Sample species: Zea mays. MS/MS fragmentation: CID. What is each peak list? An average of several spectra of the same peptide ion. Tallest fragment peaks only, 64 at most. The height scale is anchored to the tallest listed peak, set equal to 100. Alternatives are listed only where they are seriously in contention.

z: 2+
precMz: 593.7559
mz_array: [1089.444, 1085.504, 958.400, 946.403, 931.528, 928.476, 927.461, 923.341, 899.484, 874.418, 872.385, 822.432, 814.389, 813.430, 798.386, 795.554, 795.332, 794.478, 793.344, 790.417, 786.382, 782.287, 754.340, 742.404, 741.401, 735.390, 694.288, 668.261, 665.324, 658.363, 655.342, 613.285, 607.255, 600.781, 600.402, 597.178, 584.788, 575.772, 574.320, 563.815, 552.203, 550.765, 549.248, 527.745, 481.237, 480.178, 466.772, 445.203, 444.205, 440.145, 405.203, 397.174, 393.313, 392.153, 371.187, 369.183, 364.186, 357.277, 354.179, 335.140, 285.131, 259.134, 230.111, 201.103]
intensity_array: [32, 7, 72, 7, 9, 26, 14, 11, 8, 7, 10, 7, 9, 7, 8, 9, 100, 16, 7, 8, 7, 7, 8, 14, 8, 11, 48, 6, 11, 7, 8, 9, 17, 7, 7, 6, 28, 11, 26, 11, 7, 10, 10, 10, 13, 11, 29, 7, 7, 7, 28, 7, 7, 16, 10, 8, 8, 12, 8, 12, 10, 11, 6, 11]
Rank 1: PMYTSSDETR
ID confidence: 0.99
Modifications: none
Elemental formula: C48H75N13O20S
Theoretical neutral mass: 1185.4972 Da
Matched intensity: 38%
Fragment assignments: 201.103 is a2 | 259.134 is y2-NH3 | 392.153 is b3 | 405.203 is y3 | 607.255 is y5 | 694.288 is y6 | 782.287 is b7 | 795.332 is y7 | 958.400 is y8 | 1089.444 is y9